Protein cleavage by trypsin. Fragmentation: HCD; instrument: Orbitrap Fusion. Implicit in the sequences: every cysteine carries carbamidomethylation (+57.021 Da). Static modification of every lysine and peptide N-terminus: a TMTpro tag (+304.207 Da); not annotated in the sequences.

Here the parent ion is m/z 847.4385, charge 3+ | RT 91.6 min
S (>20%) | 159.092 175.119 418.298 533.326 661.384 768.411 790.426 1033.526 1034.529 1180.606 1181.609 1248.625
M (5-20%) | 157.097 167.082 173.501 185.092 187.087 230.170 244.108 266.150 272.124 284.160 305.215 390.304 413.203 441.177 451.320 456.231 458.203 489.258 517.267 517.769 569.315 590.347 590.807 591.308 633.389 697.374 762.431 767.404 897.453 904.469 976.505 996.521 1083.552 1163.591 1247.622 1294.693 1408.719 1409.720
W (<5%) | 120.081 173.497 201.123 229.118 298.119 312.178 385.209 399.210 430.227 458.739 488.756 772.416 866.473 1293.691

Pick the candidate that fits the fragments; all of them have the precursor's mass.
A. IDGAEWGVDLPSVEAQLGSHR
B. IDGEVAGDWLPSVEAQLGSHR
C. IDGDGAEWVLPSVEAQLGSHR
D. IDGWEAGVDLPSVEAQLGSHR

(A)

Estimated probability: 99%
What each peak is: b(5) (790.426), imm W (159.092), y(11) iso1 (1181.609), y(11) (1180.606), b(4) (661.384), b(1) (418.298), y(7) (768.411), b(2) (533.326), b(7) iso1 (1034.529), b(7) (1033.526), b(9) iso1 (1248.625), y(1) (175.119), y(8) (897.453), b(9) (1247.622), y(4) (456.231), y(10) (1083.552), b(3) (590.347), int WGVD (458.203), int WG (244.108), int PS (185.092), int GVD (272.124), y(5) (569.315), whole tag (305.215), int GV (157.097), int PS-18 (167.082), a(4) (633.389), a(1) (390.304), y(6) (697.374), y(13) iso1 (1409.720), int PSV-18 (266.150), y(9) (996.521), b(6) (976.505), int DLPS (413.203), a(5) (762.431), y(12) iso1 (1294.693), int PSV (284.160), y(13) (1408.719), y(11)^2 (590.807), int DL-28 (201.123), y(2) (312.178), int DL (229.118), y(12) (1293.691), y(3) (399.210), b(5)-18 (772.416), int GVDL (385.209)